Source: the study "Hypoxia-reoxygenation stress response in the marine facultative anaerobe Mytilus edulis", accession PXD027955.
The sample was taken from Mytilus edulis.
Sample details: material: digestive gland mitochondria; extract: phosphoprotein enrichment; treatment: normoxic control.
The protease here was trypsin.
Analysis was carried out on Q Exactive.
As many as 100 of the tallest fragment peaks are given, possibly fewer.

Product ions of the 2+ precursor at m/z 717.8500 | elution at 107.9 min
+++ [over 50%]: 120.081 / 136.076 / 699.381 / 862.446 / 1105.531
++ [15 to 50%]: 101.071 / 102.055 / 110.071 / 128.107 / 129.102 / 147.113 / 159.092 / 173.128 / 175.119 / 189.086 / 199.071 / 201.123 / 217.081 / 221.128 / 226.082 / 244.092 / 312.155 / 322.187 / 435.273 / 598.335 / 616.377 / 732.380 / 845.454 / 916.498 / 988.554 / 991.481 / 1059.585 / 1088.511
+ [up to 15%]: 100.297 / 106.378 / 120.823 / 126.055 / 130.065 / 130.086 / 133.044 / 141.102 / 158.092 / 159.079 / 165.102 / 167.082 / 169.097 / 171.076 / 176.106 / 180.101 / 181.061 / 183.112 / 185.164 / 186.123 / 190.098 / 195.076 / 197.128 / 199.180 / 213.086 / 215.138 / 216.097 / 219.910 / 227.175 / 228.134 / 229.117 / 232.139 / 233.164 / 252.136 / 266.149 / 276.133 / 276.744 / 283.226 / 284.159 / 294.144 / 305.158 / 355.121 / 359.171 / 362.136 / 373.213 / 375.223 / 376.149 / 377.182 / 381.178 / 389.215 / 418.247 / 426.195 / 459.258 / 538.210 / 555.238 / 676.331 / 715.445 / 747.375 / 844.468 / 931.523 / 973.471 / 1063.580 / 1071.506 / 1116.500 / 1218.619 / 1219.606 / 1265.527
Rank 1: ESINEYTYLFR, probability 0.99
Mods: none
Protein: PIK3AP1 (MEDL_35201, A0A8S3SNU5)
Neutral mass: 1433.685 Da
Fragment matches:
* 862.446 = y6+
* 1105.531 = y8+
* 120.081 = imm F
* 699.381 = y5+
* 136.076 = imm Y
* 175.119 = y1+
* 991.481 = y7+
* 199.071 = b2-H2O+
* 598.335 = y4+
* 173.128 = internal SI-CO
* 322.187 = y2+
* 217.081 = b2+
* 1088.511 = y8-NH3+
* 435.273 = y3+
* 102.055 = a1+
* 244.092 = internal NE
* 201.123 = internal SI
* 189.086 = a2+
* 226.082 = internal NE-H2O
* 312.155 = b3-H2O+
* 228.134 = internal IN
* 1218.619 = y9+
* 973.471 = y7-H2O+
* 183.112 = internal SI-H2O
* 555.238 = b5-H2O+
* 158.092 = y1-NH3+
* 426.195 = b4-H2O+
* 305.158 = y2-NH3+
* 216.097 = internal NE-CO
* 418.247 = y3-NH3+